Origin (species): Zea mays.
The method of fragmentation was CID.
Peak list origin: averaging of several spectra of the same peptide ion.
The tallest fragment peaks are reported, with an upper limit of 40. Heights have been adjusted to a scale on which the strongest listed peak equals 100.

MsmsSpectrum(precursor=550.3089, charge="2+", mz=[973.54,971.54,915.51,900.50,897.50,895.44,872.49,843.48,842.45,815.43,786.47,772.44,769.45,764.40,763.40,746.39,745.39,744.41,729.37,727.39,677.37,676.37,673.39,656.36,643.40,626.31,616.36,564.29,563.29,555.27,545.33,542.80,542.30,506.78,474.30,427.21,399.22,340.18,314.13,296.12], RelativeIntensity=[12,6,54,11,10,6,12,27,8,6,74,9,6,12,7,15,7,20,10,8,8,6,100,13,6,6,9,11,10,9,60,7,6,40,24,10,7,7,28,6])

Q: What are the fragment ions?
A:
* 673.39 = y6
* 786.47 = y7
* 545.33 = y5
* 915.51 = y8
* 506.78 = y9++
* 314.13 = b3
* 474.30 = y4
* 656.36 = y6-NH3
* 427.21 = b4
* 897.50 = y8-H2O
* 555.27 = b5
* 399.22 = a4
* 340.18 = PEL internal
* 626.31 = b6
* 769.45 = y7-NH3
* 296.12 = b3-H2O

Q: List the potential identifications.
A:
- SPELQASVIR, probability 0.99

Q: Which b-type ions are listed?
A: b3, b4, b5 and b6.

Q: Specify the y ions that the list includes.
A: y4, y5, y6, y7, y8 and y9.

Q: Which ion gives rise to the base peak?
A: mz=673.39; ion=y6; description=the last 6 residues (QASVIR), charge 1+

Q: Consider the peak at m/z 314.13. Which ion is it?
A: Peak m/z 314.13 -> b3: the first 3 residues (SPE), charge 1+.